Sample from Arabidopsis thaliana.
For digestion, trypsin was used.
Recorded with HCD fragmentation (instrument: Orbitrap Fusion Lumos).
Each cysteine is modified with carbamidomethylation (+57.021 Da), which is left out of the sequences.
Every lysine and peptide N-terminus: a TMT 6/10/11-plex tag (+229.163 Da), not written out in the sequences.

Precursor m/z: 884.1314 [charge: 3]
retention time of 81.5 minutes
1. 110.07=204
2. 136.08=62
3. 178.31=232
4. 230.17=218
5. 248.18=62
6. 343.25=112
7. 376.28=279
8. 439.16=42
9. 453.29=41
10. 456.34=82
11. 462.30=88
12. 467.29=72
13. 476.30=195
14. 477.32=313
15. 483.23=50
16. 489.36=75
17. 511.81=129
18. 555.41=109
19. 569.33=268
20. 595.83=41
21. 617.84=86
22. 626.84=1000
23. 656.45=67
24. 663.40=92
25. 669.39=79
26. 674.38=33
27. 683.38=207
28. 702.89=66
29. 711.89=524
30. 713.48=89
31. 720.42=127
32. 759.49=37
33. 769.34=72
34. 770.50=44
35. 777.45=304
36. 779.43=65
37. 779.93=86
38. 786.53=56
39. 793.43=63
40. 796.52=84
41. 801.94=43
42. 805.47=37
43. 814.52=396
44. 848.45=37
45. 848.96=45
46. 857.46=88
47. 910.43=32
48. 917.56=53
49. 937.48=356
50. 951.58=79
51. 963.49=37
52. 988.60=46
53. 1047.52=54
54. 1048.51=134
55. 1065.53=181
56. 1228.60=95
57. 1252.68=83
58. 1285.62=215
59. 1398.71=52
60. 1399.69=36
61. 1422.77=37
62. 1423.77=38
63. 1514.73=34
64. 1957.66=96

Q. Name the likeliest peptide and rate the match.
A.
#1 IIVTGTHADDLGYQCGGWTK, 0.85
#2 ILVTGTHADDLGYQCGGWTK, 0.15
I/L variants: identical fragment masses.

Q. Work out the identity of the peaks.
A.
376.28 y1 +K
477.32 y2 +T
663.40 y3 +W
720.42 y4 +G
777.45 y5 +G
937.48 y6 +C
1065.53 y7 +Q
1228.60 y8 +Y
1285.62 y9 +G
1398.71 y10 +L
343.25 b1 +I
456.34 b2 +I
555.41 b3 +V
656.45 b4 +T
713.48 b5 +G
814.52 b6 +T
951.58 b7 +H
476.30 b7²⁺
511.81 b8²⁺ +A
569.33 b9²⁺ +D
1252.68 b10 +D
626.84 b10²⁺
683.38 b11²⁺ +L
1422.77 b12 +G
711.89 b12²⁺
793.43 b13²⁺ +Y
857.46 b14²⁺ +Q
1047.52 y7-H2O
1048.51 y7-NH3
796.52 b6-H2O
467.29 b7-H2O²⁺
617.84 b10-H2O²⁺
674.38 b11-H2O²⁺
702.89 b12-H2O²⁺
848.45 b14-H2O²⁺
786.53 a6
439.16 HADD internal
110.07 imm. H
136.08 imm. Y
230.17 intact tag
1423.77 b12 M+1

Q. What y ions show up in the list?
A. y1, y2, y3, y4, y5, y6, y7, y8, y9 and y10.

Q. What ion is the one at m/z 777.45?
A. The signal at m/z 777.45 is annotated y5: the last 5 residues (GGWTK), charge 1+.

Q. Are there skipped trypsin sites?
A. No missed sites.

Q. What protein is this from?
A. (thale cress) hypothetical protein (AT9943_LOCUS12928, A0A7G2EV96), residues 1003 to 1022; number of other genes with the same peptide: 10.